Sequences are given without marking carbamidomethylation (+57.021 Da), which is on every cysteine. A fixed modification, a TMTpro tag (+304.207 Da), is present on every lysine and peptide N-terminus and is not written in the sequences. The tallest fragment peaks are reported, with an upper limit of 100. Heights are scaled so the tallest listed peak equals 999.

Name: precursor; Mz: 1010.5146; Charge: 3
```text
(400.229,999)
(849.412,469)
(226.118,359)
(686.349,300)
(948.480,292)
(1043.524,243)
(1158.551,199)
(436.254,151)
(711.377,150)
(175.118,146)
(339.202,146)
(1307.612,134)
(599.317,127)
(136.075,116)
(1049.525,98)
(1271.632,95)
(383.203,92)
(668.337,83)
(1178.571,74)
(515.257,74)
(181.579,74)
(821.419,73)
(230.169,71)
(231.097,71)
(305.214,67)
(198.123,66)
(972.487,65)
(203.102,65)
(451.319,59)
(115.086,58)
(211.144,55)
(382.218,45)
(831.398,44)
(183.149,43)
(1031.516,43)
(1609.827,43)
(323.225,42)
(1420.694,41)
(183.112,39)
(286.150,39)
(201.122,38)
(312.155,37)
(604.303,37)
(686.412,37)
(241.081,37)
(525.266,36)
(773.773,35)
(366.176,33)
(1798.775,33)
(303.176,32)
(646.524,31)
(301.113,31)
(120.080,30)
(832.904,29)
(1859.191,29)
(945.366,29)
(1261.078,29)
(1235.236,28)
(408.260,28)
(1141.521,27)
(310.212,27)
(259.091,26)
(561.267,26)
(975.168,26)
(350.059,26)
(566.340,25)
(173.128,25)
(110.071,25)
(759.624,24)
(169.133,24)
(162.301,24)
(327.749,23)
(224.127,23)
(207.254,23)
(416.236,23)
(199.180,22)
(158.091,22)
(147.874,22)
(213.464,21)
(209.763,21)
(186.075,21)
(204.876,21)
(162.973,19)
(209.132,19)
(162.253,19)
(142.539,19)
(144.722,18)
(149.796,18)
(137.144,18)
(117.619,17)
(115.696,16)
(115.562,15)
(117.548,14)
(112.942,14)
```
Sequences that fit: {"MYSYVTEELPQLIN[Deamidated]ANFPVDPQR": "near certain, 99%"}
PTMs: deamidation on N14 | Molecular formula: C131[13C]7H210N30[15N]2O42S | Bond coverage: 18 of 22 | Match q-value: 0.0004 | Precursor neutral mass: 3028.522 Da | Order not shown by the fragments: P10-L12, N16-F17, P18-V19
Fragment matches:
m/z 120.08: immonium F
m/z 136.08: immonium Y
m/z 158.09: y(1)-NH3
m/z 173.13: internal VT-CO
m/z 175.12: y(1)
m/z 183.11: internal VT-H2O
m/z 183.15: internal LP-CO
m/z 198.12: internal PQ-CO
m/z 201.12: internal VT
m/z 203.10: internal TE-CO
m/z 211.14: internal LP
m/z 226.12: internal PQ
m/z 231.10: internal TE
m/z 241.08: internal EE-H2O
m/z 259.09: internal EE
m/z 286.15: y(2)-NH3
m/z 301.11: internal N[Deamidated]AN
m/z 303.18: y(2)
m/z 305.21: whole tag
m/z 312.16: internal PVD
m/z 339.20: internal LPQ
m/z 382.22: y(3)-H2O
m/z 383.20: y(3)-NH3
m/z 400.23: y(3)
m/z 408.26: a(1)
m/z 436.25: b(1)
m/z 515.26: y(4)
m/z 599.32: b(2)
m/z 668.34: b(3)-H2O
m/z 686.35: b(3)
m/z 711.38: y(6)
m/z 821.42: a(4)
m/z 831.40: b(4)-H2O
m/z 849.41: b(4)
m/z 948.48: b(5)
m/z 972.49: y(8)
m/z 1031.52: b(6)-H2O
m/z 1043.52: y(9)
m/z 1049.53: b(6)
m/z 1141.52: y(10)-NH3
m/z 1158.55: y(10)
m/z 1178.57: b(7)
m/z 1271.63: y(11)
m/z 1307.61: b(8)
m/z 1420.69: b(9)
m/z 1609.83: y(14)

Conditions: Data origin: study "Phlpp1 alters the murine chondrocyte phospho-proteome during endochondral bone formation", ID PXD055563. The sample is from Mus musculus. The sample: material: chondrocytes; extract: total protein (unenriched); fraction: 03. Digestion protease: trypsin. Acquired on Orbitrap Fusion Lumos.